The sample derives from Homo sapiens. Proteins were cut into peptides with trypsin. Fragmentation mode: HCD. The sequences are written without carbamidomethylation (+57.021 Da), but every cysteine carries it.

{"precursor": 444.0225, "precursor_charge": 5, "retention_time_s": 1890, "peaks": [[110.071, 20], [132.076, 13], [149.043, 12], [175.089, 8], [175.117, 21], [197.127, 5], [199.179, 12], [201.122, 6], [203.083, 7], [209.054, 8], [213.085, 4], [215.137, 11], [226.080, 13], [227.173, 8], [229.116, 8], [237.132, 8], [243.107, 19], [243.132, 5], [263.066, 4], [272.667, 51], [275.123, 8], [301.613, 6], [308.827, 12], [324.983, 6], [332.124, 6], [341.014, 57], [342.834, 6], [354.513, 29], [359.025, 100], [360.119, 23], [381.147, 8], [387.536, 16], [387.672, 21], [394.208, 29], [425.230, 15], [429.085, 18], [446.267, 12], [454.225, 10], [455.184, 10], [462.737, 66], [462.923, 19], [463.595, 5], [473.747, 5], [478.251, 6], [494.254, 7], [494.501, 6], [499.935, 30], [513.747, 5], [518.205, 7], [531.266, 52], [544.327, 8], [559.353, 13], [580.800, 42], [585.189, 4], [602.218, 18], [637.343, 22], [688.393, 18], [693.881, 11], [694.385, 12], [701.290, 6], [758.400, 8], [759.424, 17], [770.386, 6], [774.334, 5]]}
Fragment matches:
ion	m/z
y8(2+)	462.737
y9(2+)	531.266
y4(2+)	272.667
y10(2+)	580.800
y9(3+)	354.513
y7(2+)	394.208
int PDM(ox)	360.119
y11(2+)	637.343
y1	175.117
H immonium	110.071
y12(3+)	462.923
b2	243.107
b5	602.218
y10(3+)	387.536
y11(3+)	425.230
b2-NH3	226.080
int LL-CO	199.179
y8(3+)	308.827
y12(2+)+i	694.385
int EL-CO	215.137
y12(2+)	693.881
y8-NH3(2+)	454.225
b4	455.184
int VH	237.132
y4	544.327
int HGAD	381.147
int HH	275.123
int LL	227.173
y13(2+)	758.400
int VE	229.116
b6	701.290
y7-NH3	770.386
int VE-CO	201.122
int EL	243.132
b5-NH3	585.189
int PD	213.085
int DM(ox)	263.066
Matches:
- NQPDM(ox)VELLVHHGADVNRR, probability 0.99
Modifications: oxidation on M5; Formula: C92H150N32O30S; Theoretical neutral mass: 2215.0916 Da; Error: -7.0 ppm; Observed mass: 2215.076 Da; Residues whose order the peaks leave open: N1-Q2, P3-D4, G13-D15, V16-R18